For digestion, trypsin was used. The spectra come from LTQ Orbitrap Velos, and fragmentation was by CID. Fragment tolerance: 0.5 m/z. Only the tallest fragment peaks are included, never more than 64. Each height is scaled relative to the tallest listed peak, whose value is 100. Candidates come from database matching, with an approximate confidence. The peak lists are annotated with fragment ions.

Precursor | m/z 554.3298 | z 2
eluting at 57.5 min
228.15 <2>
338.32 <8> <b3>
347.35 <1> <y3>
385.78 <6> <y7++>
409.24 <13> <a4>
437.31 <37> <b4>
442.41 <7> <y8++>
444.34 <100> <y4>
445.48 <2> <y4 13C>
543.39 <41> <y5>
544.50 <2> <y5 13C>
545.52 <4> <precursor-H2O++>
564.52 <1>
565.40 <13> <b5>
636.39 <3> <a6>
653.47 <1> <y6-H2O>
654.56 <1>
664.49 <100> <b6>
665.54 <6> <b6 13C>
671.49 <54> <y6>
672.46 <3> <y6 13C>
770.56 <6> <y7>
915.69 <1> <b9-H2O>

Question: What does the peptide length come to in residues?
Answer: The peptide is 10 residues long.

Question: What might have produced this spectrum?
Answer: (pyro)-QLLVQVPTAR (99%)

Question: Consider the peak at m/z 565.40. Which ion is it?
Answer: The annotation at m/z 565.40 is b5, which stands for the first 5 residues (QLLVQ), charge 1+.

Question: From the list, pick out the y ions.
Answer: y3, y4, y5, y6, y7 and y8.

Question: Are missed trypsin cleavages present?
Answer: No missed sites.